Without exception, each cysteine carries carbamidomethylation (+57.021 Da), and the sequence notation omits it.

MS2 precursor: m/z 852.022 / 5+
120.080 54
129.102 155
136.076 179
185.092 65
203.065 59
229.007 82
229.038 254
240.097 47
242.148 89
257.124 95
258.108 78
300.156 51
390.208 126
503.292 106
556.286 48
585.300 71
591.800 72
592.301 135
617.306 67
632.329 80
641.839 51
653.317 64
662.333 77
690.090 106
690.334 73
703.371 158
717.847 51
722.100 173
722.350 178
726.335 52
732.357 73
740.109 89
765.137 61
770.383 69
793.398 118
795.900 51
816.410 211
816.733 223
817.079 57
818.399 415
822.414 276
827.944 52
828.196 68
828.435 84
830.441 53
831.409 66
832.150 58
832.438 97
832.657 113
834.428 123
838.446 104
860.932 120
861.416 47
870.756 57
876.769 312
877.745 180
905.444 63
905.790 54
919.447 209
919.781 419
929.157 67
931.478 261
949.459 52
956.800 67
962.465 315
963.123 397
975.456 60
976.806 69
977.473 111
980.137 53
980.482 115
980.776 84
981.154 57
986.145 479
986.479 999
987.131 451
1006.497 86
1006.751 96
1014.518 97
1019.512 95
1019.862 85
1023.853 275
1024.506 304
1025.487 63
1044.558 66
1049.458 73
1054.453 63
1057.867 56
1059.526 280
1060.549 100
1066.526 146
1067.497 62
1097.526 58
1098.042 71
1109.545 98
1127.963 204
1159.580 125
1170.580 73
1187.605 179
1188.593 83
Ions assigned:
m/z 390.208: y3 +RNT
m/z 503.292: y4 +L
m/z 632.329: y5 +E
m/z 703.371: y6 +A
m/z 818.399: y7 +D
m/z 931.478: y8 +L
m/z 1059.526: y9 +Q
m/z 1187.605: y10 +Q
m/z 1097.526: b18²⁺
m/z 793.398: b20³⁺ +IA
m/z 822.414: b21³⁺ +S
m/z 876.769: b22³⁺ +Y
m/z 919.447: b23³⁺ +Q
m/z 962.465: b24³⁺ +E
m/z 986.145: b25³⁺ +A
m/z 1023.853: b26³⁺ +I
m/z 1066.526: b27³⁺ +Q
m/z 1170.580: y10-NH3
m/z 585.300: y10-H2O²⁺
m/z 641.839: y11-H2O²⁺
m/z 300.156: int. ADI
m/z 136.076: imm Y
m/z 919.781: b23³⁺ iso1
m/z 986.479: b25³⁺ iso1
Putative peptide: KDSLERQRSELEDRHQADIASYQEAIQQLDAELRNT
Chance of being right: 90%
Modifications: none
Theoretical neutral mass: 4255.0854 Da
From protein: Neurofilament heavy polypeptide (NEFH, P12036)
Position in protein: 339-374
Protein's organism: Homo sapiens
Neutral mass: 4255.074 Da
Order not fixed by the main ion series: K1-D18, I19-A20, R34-T36

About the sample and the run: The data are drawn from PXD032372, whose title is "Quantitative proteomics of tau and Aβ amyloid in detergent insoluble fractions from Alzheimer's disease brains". Sample organism: Homo sapiens. The sample: material: frontal cortex; clinical group: Alzheimer's disease. Digestion of the proteins employed Lys-N. Fragmentation was carried out by HCD, with Orbitrap Eclipse as the instrument.